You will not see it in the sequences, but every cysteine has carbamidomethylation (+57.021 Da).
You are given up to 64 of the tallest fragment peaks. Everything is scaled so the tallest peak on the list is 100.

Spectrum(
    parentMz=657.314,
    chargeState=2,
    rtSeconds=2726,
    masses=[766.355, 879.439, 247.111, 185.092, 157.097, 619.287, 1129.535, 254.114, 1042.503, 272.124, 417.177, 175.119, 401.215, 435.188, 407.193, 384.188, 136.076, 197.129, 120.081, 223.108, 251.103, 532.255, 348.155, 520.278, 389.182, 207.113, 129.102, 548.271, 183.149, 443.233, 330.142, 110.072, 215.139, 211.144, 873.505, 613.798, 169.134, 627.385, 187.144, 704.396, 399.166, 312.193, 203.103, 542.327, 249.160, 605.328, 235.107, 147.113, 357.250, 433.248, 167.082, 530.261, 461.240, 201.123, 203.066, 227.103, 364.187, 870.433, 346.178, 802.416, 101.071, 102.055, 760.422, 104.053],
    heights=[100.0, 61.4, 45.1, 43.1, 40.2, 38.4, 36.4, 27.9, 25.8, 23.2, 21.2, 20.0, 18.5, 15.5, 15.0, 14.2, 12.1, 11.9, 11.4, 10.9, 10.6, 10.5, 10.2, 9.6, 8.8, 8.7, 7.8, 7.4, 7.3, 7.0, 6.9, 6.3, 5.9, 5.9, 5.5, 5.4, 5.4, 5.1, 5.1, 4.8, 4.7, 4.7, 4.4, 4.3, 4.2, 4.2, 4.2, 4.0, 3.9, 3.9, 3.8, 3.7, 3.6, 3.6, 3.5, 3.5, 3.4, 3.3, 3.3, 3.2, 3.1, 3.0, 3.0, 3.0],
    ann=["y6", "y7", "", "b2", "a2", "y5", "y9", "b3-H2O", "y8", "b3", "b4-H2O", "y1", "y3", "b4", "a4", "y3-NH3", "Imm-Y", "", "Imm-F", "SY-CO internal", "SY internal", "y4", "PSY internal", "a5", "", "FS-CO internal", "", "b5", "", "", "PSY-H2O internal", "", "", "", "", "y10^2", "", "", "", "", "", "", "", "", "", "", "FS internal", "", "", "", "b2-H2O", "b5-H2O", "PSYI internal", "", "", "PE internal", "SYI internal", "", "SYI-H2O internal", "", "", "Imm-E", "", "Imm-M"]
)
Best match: SPSYIFSMPER [confident]
PTMs: none
Elemental formula: C59H88N14O18S
Intensity explained: 77%
Bonds covered: 9 of 10
Protein match: FAD-dependent oxidoreductase (GPY51_22200, A0A6L9JXE9)
Residues: 209-219
Organism: Photorhabdus laumondii
Neutral mass: 1312.613 Da
Order taken from the database: P9-E10

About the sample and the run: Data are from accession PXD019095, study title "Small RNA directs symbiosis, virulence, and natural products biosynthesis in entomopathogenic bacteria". Source organism: Photorhabdus laumondii. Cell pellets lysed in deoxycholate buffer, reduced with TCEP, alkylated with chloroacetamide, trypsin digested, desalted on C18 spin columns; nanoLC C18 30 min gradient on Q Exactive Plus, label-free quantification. Enzymatic digestion was performed using trypsin.